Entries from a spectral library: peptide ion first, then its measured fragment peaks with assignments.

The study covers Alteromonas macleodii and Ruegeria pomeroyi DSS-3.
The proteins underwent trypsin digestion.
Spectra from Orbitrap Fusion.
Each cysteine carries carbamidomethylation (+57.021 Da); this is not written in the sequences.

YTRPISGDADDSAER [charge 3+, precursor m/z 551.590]
155.082:14%
158.093:7% = y1-NH3
159.077:17% = internal-SA
175.119:47% = y1
183.149:17% = internal-PI-CO
185.056:6% = internal-DS-H2O
187.072:16% = internal-DA
192.102:20%
200.103:47%
203.067:7% = internal-DS
211.144:10% = internal-PI
226.119:7%
237.123:18% = a2
241.129:8%
243.145:18%
246.157:14%
260.088:17% = internal-SGD
265.118:9% = b2
268.167:6%
269.124:11%
271.140:29%
287.135:10% = y2-NH3
293.166:6%
302.098:5% = internal-DAD
302.184:19%
304.161:13% = y2
313.186:7%
339.204:11%
340.162:7%
356.229:12%
358.171:7% = y3-NH3
375.199:32% = y3
385.175:8%
421.220:34% = b3
440.299:8%
445.724:11% = b8++
446.233:13%
462.231:100% = y4
470.225:6% = internal-PISGD
559.248:8% = y5-H2O
577.258:91% = y5
603.363:24% = a5
626.326:14%
631.356:30% = b5
632.289:33%
674.275:11% = y6-H2O
692.284:88% = y6
694.827:10% = y13++
700.379:7% = b6-H2O
718.391:15% = b6
719.330:88%
727.375:18%
736.339:6% = y14-H2O++
745.344:17% = y14++
763.322:32% = y7
775.411:17% = b7
818.455:6%
832.417:40%
878.348:9% = y8
890.437:78% = b8
903.453:14%
935.369:9% = y9
961.472:8% = b9
1022.401:8% = y10
Est. probability: 99%

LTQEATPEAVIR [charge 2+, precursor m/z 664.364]
152.107:4%
155.081:4% = internal-AT-H2O
173.091:5% = internal-AT
175.119:35% = y1
187.144:29% = a2
195.076:4%
197.128:14% = b2-H2O
199.107:4% = internal-TP
199.180:17%
201.122:7%
212.102:11% = internal-TQ-H2O
213.087:4%
215.138:26% = b2
227.102:4% = internal-PE
230.113:23% = internal-TQ
240.097:10% = internal-QE-H2O
241.080:8%
258.108:17% = internal-QE
261.159:10%
288.202:10% = y2
298.140:4% = internal-PEA
305.181:13%
312.118:5%
325.186:16% = b3-H2O
329.144:10% = internal-QEA
342.703:11% = y6++
343.198:4% = b3
344.180:4%
359.155:9% = internal-TQE
369.139:3%
397.207:9% = internal-PEAV
404.249:12%
413.169:11%
430.193:4% = internal-TQEA
458.308:16% = y4
472.241:3% = b4
530.269:12%
539.786:4%
540.268:4%
540.756:10%
548.291:28% = y10-H2O++
587.353:4% = y5
682.346:4%
684.402:100% = y6
741.420:5%
757.389:9%
785.451:48% = y7
786.445:16%
856.489:57% = y8
886.437:12%
898.414:10%
899.418:12%
967.509:8% = y9-H2O
968.468:4%
969.455:11%
970.451:16%
985.526:54% = y9
1069.460:4%
1081.499:8%
1096.554:10% = y10-NH3
1097.518:8%
1098.515:15%
1113.585:17% = y10
1114.592:19% = y10 isotope
Est. probability: 99%

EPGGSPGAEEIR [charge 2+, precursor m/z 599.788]
155.081:5%
158.092:1% = y1-NH3
174.087:6%
175.119:10% = y1
181.097:5%
184.071:11% = internal-GGS-H2O
187.144:12%
191.082:1%
199.107:2% = a2
202.082:8% = internal-GGS
209.092:14% = b2-H2O
215.139:5%
226.119:2% = internal-PGA
238.119:4%
256.129:2% = a3
278.113:2%
281.124:2%
288.202:9% = y2
295.141:5%
299.134:2% = internal-PGGS
308.123:3%
323.135:3% = b4-H2O
355.161:3% = internal-PGAE
364.160:3%
365.145:6%
382.170:3%
386.203:19% = y7++
392.156:9%
410.164:5% = b5-H2O
417.243:4% = y3
420.710:2% = y8-H2O++
429.720:2% = y8++
435.228:10%
444.232:29%
449.225:2% = y9-H2O++
470.746:2%
483.754:4%
484.202:2% = internal-PGAEE
492.759:100%
531.292:3%
535.269:3% = y11++
546.290:4% = y4
617.326:5% = y5
632.332:5%
674.344:14% = y6
733.379:4%
734.395:2%
754.372:2% = y7-NH3
771.398:59% = y7
790.405:12%
858.431:4% = y8
887.457:26%
915.449:3% = y9
954.462:2% = y10-H2O
972.471:8% = y10
984.508:9%
Est. probability: 99%

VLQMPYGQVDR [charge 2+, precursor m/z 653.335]
158.092:4% = y1-NH3
167.081:6%
171.112:6%
175.119:27% = y1
177.102:4%
184.108:7%
185.165:28% = a2
186.087:2% = internal-GQ
187.071:2%
201.123:2%
203.103:2%
205.097:7%
213.159:21% = b2
214.100:2%
215.138:9%
216.134:2%
231.096:2%
232.111:6% = internal-QM-CO
233.091:2%
233.127:4%
234.144:7%
242.094:2%
242.149:10% = internal-LQ
243.133:2%
244.165:5%
249.159:11%
251.102:2%
260.107:4% = internal-QM
277.154:4%
286.140:4%
315.166:2%
341.217:28% = b3
343.161:2% = internal-QVD
345.223:6%
417.707:12% = y7++
446.203:2% = internal-PYGQ
473.259:4%
475.226:2%
538.252:5% = y9-H2O++
557.298:2%
566.791:2%
574.299:9%
575.295:2%
589.326:2%
681.320:2%
720.371:4%
727.402:2%
737.356:10% = y6
788.400:2%
816.399:6% = y7-H2O
817.386:5% = y7-NH3
834.408:100% = y7
849.413:8%
867.360:2%
888.476:4%
946.470:2%
965.449:26% = y8
1020.498:2%
1027.510:2%
1028.519:4%
1029.505:2%
1062.529:8%
1076.488:8% = y9-NH3
1093.506:13% = y9
Est. probability: 99%